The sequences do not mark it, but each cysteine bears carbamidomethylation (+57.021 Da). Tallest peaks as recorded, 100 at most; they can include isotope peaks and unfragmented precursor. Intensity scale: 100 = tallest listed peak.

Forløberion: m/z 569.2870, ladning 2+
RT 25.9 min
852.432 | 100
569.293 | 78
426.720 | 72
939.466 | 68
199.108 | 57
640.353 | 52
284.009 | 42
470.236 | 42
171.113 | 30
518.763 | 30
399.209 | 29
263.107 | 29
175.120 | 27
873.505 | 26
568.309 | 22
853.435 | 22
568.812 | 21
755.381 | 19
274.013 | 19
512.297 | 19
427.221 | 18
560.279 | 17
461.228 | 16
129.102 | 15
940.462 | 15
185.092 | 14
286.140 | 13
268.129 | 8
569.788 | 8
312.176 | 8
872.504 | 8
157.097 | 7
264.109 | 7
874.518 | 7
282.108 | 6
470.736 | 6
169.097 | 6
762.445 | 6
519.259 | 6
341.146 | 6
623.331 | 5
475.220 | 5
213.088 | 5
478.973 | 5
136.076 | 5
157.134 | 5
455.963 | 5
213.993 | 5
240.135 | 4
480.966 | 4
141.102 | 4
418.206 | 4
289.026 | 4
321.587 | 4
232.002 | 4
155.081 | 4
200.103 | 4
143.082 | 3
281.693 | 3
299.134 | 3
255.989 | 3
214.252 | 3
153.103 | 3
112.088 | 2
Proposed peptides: {"TPSPDQISHR": "secure"}
Elemental formula: C47H76N16O17
Mass error: +1.8 ppm
Explained intensity: 65%
Bond coverage: 9 of 9
Protein: Zinc finger CCCH-type antiviral protein 1 (ZC3HAV1, Q7Z2W4)
Protein's organism: Homo sapiens
Precursor neutral mass: 1136.559 Da
Order not fixed by the main ion series: none
Marked peaks: 112.09 is Imm-R-17, 157.10 is internal PS-28, 171.11 is a2, 175.12 is y1, 185.09 is internal PS, 199.11 is b2, 213.09 is internal PD, 268.13 is b3-18, 286.14 is b3, 312.18 is y2, 341.15 is internal PDQ, 399.21 is y3, 418.21 is y7-17^2, 426.72 is y7^2, 427.22 is y7^2 M+1, 461.23 is y8-18^2, 470.24 is y8^2, 470.74 is y8^2 M+1, 512.30 is y4, 518.76 is y9^2, 560.28 is p-18^2, 623.33 is y5-17, 640.35 is y5, 755.38 is y6, 852.43 is y7, 853.44 is y7 M+1, 939.47 is y8, 940.46 is y8 M+1

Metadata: The sample analysed here came from Homo sapiens. The experiment used HCD for fragmentation.